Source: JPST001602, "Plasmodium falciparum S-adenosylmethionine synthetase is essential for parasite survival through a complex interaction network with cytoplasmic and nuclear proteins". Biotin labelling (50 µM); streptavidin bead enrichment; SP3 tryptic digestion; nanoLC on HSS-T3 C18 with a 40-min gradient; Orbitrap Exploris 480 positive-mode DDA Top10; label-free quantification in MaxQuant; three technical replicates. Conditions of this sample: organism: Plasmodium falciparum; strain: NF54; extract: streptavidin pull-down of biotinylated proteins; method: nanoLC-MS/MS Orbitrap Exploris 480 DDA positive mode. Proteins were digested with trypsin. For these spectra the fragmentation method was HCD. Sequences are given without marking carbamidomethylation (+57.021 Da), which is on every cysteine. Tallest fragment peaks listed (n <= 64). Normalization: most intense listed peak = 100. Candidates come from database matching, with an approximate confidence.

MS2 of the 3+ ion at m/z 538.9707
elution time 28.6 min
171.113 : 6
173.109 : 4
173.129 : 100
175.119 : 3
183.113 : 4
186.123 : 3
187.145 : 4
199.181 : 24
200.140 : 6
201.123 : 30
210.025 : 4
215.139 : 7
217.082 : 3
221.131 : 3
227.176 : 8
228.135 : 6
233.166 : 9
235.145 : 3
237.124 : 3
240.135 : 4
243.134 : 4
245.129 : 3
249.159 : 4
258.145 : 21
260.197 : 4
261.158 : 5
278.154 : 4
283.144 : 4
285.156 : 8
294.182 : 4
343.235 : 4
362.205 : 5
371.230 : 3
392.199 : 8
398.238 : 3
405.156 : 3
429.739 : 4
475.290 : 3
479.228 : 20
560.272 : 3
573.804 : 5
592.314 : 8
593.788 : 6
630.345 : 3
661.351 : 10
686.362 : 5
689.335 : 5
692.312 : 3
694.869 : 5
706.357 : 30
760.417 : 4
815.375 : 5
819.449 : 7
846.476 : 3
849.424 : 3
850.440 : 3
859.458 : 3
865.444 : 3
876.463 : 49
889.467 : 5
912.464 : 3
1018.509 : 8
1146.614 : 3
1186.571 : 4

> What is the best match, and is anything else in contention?
LLELKEEVGELSQK [99%]

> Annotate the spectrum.
199.181: a2, 258.145: y2-NH3, 661.351: y6, 1018.509: y9, 227.176: b2, 573.804: y10^2, 694.869: y12^2, 889.467: y8, 362.205: y3, 686.362: y12-NH3^2, 760.417: y7, 475.290: y4, 630.345: y11^2, 371.230: internal-ELK, 1146.614: y10

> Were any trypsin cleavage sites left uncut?
The number of missed sites is 1: after K5.

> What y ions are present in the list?
y3, y4, y6, y7, y8, y9, y10, y11 and y12.

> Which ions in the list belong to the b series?
b2.

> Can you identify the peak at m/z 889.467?
What appears at m/z 889.467 is y8, namely the last 8 residues (EVGELSQK), charge 1+.